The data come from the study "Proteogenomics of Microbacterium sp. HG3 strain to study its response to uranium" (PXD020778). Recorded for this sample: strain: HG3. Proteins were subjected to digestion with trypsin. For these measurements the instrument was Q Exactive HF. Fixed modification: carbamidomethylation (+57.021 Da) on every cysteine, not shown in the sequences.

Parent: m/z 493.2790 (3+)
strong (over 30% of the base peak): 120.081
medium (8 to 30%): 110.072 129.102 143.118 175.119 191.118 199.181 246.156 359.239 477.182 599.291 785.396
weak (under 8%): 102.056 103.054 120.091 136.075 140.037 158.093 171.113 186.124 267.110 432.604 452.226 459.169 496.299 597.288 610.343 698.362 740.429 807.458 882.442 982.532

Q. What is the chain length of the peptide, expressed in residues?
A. Its length is 13 residues.

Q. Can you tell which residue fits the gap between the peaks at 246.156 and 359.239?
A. A gap of 113.083 fits leucine or isoleucine (L/I), residue mass 113.084.

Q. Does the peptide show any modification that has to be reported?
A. No, none.

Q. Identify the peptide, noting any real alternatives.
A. LLDRLEQGGHIAR [0.99]

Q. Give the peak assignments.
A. imm E = 102.056 | imm H = 110.072 | y1-NH3 = 158.093 | y1 = 175.119 | a2 = 199.181 | y2 = 246.156 | y3 = 359.239 | y4 = 496.299 | y6 = 610.343 | b6 = 740.429 | b9 = 982.532
Looks chimeric with: KMHEAPSVFNYR, charge 3, m/z 493.58; its peaks: y3 = 452.226 | y4 = 599.291 | y5 = 698.362 | y6 = 785.396 | y7 = 882.442